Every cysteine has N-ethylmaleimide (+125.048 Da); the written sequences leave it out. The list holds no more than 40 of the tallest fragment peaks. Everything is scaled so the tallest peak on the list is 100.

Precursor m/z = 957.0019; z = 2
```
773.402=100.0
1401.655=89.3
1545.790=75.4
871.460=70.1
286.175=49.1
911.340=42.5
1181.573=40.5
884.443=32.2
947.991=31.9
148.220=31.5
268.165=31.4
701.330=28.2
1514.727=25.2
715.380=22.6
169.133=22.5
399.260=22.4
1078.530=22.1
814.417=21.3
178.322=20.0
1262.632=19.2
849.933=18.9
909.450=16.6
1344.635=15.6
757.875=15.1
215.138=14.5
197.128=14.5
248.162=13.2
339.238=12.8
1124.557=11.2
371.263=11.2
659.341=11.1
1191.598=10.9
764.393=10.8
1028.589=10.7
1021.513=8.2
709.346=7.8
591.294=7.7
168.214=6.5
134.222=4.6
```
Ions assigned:
ion	m/z
y7	715.380
y11	1124.557
y12	1181.573
y12++	591.294
y13	1344.635
y14	1401.655
y14++	701.330
y15	1514.727
y15++	757.875
y16++	814.417
y17++	849.933
b2	215.138
b3	286.175
b4	399.260
b2-H2O	197.128
b3-H2O	268.165
a4	371.263
prec-H2O++	947.991
Assignment: TLALIGYGSQGHGQGLNAR (confidence 99%)
Mods: none
Calculated monoisotopic mass: 1911.9915 Da
Precursor mass error: -1.2 ppm
Matched intensity: 46%
Neutral mass: 1911.989 Da
Residues whose order the peaks leave open: T1-L2, S9-H12, G13-R19

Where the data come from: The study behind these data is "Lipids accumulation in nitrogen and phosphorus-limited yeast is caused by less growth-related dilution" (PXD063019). The study's record names Yarrowia lipolytica and Rhodotorula toruloides. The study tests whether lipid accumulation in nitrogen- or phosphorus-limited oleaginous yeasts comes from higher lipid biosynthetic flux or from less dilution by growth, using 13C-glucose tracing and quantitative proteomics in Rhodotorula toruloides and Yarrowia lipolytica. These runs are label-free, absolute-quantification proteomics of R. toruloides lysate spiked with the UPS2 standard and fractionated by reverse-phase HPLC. Digestion: trypsin. Fragmentation technique: HCD.